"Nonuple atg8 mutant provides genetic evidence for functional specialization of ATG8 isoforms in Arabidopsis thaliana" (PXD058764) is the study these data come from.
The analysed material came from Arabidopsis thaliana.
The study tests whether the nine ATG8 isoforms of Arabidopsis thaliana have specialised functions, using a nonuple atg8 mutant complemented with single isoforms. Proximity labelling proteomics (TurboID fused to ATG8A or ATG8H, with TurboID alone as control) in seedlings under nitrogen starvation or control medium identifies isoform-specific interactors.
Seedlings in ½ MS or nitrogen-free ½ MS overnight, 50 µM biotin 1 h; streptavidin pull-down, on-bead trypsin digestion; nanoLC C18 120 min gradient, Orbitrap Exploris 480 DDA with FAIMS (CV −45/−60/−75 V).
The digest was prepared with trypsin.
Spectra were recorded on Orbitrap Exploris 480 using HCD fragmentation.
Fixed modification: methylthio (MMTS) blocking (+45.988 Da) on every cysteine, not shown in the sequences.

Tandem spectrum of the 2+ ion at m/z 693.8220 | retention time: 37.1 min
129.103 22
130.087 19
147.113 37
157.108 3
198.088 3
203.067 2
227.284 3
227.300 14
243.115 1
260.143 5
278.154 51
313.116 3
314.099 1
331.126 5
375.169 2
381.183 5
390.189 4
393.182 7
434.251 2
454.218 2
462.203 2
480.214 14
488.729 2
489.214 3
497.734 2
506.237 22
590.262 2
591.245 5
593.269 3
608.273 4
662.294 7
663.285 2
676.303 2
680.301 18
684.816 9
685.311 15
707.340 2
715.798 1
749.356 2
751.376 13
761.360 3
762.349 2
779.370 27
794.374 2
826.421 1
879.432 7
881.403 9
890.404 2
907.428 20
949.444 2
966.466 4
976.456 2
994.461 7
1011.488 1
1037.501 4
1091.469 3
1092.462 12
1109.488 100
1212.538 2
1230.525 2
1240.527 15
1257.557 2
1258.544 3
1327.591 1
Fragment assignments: 147.113 [y1 +K], 278.154 [y2 +M], 393.182 [y3 +D], 480.214 [y4 +S], 608.273 [y5 +Q], 707.340 [y6 +V], 794.374 [y7 +S], 881.403 [y8 +S], 1230.525 [y11 +FSD], 506.237 [b4], 593.269 [b5 +S], 680.301 [b6 +S], 779.370 [b7 +V], 390.189 [b7++], 907.428 [b8 +Q], 454.218 [b8++], 994.461 [b9 +S], 497.734 [b9++], 1109.488 [b10 +D], 1240.527 [b11 +M], 129.103 [y1-H2O], 130.087 [y1-NH3], 260.143 [y2-H2O], 375.169 [y3-H2O], 462.203 [y4-H2O], 590.262 [y5-H2O], 591.245 [y5-NH3], 489.214 [b4-NH3], 662.294 [b6-H2O], 761.360 [b7-H2O], 762.349 [b7-NH3], 381.183 [b7-H2O++], 890.404 [b8-NH3], 976.456 [b9-H2O], 488.729 [b9-H2O++], 1091.469 [b10-H2O], 1092.462 [b10-NH3], 751.376 [a7], 879.432 [a8], 966.466 [a9], 1212.538 [a11], 684.816 [parent-H2O++], 685.311 [parent-NH3++], 203.067 [internal SD], 313.116 [internal QSD-H2O], 331.126 [internal QSD]
Candidate sequences:
- RFSDSSVQSDMK [0.99]
Formula: C56H91N17O22S | Calculated monoisotopic mass: 1385.6245 Da | Share of listed intensity explained: 91% | Backbone bonds with an ion: 9 of 11 | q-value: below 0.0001 | Observed mass: 1385.629 Da